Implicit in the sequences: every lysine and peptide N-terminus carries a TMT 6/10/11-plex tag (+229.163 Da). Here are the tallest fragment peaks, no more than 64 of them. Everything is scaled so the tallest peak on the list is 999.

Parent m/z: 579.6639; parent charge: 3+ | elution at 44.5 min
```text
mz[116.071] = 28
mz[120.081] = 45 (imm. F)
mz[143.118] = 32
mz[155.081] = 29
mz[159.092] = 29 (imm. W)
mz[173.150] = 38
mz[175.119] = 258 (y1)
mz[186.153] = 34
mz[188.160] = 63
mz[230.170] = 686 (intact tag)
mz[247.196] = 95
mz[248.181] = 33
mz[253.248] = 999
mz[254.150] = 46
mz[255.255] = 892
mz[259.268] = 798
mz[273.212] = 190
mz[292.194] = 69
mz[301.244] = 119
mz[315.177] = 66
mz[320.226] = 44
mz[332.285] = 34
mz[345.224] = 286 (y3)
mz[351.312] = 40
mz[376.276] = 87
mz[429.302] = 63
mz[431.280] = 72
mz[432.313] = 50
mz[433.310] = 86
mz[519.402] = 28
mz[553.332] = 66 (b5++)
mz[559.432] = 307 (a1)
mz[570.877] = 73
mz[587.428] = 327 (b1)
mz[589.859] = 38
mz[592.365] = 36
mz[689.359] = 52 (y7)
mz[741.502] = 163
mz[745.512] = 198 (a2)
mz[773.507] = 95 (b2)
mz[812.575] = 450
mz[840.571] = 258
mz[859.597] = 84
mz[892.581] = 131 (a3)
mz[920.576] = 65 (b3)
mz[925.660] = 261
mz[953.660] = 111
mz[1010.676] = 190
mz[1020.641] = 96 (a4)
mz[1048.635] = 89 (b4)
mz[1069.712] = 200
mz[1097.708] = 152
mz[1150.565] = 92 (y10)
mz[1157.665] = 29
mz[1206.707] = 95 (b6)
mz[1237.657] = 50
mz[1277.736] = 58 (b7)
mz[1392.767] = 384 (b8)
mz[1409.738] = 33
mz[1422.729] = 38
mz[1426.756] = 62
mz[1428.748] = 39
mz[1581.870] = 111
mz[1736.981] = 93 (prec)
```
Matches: {"KWFQGTADAVR": "good"}
Mods: only the fixed ones
Elemental formula: C74[13C]8H127N19[15N]2O20
Error: -4.4 ppm
Matched intensity: 35%
Bond coverage: 9 of 10
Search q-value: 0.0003
Precursor neutral mass: 1735.970 Da
Residues whose order the peaks leave open: A9-V10

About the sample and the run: Species: Lathyrus oleraceus subsp. oleraceus. Sample conditions: material: seed protein isolate. Protease: trypsin. Instrument = Q Exactive.